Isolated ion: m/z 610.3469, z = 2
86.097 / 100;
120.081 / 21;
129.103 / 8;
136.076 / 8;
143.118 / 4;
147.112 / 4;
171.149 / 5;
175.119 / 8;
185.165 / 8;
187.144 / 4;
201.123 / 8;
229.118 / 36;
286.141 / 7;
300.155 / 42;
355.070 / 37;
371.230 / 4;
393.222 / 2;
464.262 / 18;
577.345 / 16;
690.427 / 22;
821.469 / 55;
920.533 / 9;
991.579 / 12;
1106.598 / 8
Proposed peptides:
1. IDAVMLLAFAR [0.99]
Modifications: none | Theoretical neutral mass: 1218.6795 Da | Error: -0.2 ppm | Matched intensity: 82% | Cleavages seen: 9 of 10 | Taxon: Pseudomonas putida | Order not shown by the fragments: F9-A10
What each peak is: immonium L/I at 86.097, immonium F at 120.081, y(1) at 175.119, a(2) at 201.123, b(2) at 229.118, internal DAV at 286.141, b(3) at 300.155, y(3) at 393.222, y(4) at 464.262, y(5) at 577.345, y(6) at 690.427, y(7) at 821.469, y(8) at 920.533, y(9) at 991.579, y(10) at 1106.598

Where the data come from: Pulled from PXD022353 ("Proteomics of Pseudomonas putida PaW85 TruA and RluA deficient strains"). The sample is from Pseudomonas putida KT2440. Sample details: strain: PaW85 (KT2440 isogenic); material: whole cells; genotype: wild type; medium: M9 glucose + casamino acids; time: mid-log phase. Proteolytic enzyme: trypsin. The peptides were measured on LTQ Orbitrap XL.